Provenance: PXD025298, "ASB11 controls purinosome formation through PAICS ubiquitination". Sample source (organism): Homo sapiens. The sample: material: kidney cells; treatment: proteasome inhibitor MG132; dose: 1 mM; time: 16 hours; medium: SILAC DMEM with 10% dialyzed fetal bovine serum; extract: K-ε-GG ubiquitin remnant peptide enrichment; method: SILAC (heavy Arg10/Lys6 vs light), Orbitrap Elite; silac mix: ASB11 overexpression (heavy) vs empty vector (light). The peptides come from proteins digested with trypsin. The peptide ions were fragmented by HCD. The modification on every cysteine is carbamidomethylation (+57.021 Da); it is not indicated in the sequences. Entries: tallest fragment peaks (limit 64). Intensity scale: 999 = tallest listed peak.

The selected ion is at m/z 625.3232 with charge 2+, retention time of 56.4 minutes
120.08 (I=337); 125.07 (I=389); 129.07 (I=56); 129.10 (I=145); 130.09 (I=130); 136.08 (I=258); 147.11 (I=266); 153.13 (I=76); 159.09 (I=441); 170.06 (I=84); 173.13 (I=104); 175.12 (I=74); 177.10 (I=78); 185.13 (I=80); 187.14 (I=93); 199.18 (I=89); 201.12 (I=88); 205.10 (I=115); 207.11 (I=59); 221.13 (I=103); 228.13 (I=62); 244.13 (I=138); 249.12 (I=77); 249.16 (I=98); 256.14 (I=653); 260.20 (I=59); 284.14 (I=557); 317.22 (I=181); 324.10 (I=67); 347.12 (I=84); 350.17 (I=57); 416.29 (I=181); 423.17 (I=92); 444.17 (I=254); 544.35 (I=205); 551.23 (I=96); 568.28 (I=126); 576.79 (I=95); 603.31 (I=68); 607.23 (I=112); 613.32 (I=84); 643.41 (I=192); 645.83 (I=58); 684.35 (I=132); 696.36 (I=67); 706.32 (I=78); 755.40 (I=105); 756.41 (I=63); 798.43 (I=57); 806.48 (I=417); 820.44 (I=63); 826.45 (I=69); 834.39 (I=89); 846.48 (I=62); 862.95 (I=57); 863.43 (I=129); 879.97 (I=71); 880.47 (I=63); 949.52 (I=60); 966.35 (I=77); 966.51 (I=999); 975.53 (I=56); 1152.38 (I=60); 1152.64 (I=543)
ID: PWCYVQVGLK
How sure: 99%
Modified residues: only the fixed ones | Chemical formula: C59H88N14O14S | Cleavages seen: 9 of 9 | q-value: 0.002 | Source protein: Urokinase-type plasminogen activator (PLAU, P00749) | Protein positions: 131-140 | Order taken from the database: none
Annotated peaks: 129.10 = y1-H2O, 130.09 = y1-NH3, 136.08 = imm Y, 147.11 = y1, 159.09 = imm W, 228.13 = VQ internal, 256.14 = a2, 260.20 = y2, 284.14 = b2, 317.22 = y3, 324.10 = CY internal, 347.12 = WC internal, 416.29 = y4, 423.17 = CYV internal, 444.17 = b3, 544.35 = y5, 551.23 = CYVQ internal, 568.28 = y9-NH3(2+), 576.79 = y9(2+), 607.23 = b4, 643.41 = y6, 806.48 = y7, 966.51 = y8